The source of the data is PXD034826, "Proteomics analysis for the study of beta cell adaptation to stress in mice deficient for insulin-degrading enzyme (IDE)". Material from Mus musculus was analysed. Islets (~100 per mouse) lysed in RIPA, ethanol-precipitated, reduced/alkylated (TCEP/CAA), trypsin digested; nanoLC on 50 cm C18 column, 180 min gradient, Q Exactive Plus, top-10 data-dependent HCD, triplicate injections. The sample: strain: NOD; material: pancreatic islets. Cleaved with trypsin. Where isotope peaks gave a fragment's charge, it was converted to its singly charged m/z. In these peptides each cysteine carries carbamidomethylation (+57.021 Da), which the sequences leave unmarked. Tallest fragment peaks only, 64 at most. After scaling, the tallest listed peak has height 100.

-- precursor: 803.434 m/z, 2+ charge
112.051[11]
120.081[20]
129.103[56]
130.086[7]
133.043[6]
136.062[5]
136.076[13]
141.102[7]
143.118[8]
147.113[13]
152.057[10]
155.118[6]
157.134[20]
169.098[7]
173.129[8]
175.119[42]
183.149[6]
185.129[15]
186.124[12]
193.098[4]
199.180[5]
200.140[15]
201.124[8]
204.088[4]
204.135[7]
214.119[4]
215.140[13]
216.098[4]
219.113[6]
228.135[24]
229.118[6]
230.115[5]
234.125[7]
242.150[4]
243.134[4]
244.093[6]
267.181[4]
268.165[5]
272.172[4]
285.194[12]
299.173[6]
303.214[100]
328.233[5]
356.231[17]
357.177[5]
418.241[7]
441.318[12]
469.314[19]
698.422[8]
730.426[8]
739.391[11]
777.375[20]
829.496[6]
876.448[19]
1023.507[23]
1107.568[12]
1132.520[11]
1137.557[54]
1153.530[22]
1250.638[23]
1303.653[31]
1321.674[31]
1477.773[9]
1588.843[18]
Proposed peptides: {"KGVAINFVTEEDKR": 0.99}
Mods: none | Chemical formula: C70H116N20O23 | Calculated mass: 1604.8522 Da | Bond coverage: 11 of 13 | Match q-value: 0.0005 | Taxon: Mus musculus | Precursor neutral mass: 1604.853 Da | Residues whose order the peaks leave open: T9-E11
Fragment annotation: y(2) 303.214, y(9) 1137.557, y(1) 175.119, b(12) 1303.653, y(11) 1321.674, internal IN 228.135, y(8) 1023.507, y(10) 1250.638, Imm-F 120.081, internal AI-CO 157.134, y(6) 777.375, b(5) 469.314, y(7) 876.448, b(4) 356.231, internal AI 185.129, internal IN-CO 200.140, b(3) 285.194, a(5) 441.318, b(2) 186.124, y(13)++ 739.391, y(13) 1477.773, b(7) 730.426, internal VT-CO 173.129, internal VT 201.124, b(2)-NH3 169.098, y(3) 418.241, internal AIN 299.173, b(8) 829.496, a(4) 328.233, b(3)-NH3 268.165, b(3)-H2O 267.181